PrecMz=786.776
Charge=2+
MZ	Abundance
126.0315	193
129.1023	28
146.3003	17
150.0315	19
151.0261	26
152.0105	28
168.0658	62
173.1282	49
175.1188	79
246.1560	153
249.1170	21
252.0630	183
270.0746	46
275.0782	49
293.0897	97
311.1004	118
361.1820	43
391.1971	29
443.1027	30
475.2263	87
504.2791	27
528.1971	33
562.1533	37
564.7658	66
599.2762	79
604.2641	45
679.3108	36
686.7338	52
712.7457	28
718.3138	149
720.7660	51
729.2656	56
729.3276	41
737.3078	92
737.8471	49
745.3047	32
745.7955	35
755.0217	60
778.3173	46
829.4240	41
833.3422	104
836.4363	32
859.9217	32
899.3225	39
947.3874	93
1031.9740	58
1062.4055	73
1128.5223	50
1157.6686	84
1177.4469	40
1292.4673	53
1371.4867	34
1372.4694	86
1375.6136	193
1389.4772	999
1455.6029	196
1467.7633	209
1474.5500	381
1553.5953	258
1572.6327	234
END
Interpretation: LS(ph)DDDNDNENDAR
Probability: 99%
Molecular formula: C55H86N19O33P; Calculated monoisotopic mass: 1571.5373 Da; Explained intensity: 17%; Cleavages seen: 11 of 12; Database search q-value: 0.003; Source protein: Serine/threonine protein phosphatase 2A regulatory subunit (A0A913Y0K4); Taxon: Exaiptasia diaphana; Neutral mass: 1571.537 Da
Ion assignments:
175.1188	y1+
246.1560	y2+
361.1820	y3+
475.2263	y4+
528.1971	b5-H3PO4+
604.2641	y5+
718.3138	y6+
833.3422	y7+
947.3874	y8+
1062.4055	y9+
1177.4469	y10+
1292.4673	y11+

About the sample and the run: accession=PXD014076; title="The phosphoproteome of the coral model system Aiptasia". Sample: Exaiptasia diaphana. Sample details: material: whole anemones; extract: TiO2 phosphopeptide enrichment after high pH fractionation. Enzymatic digestion was performed using trypsin. Fragments with a clear isotope pattern were recalculated as singly charged ions.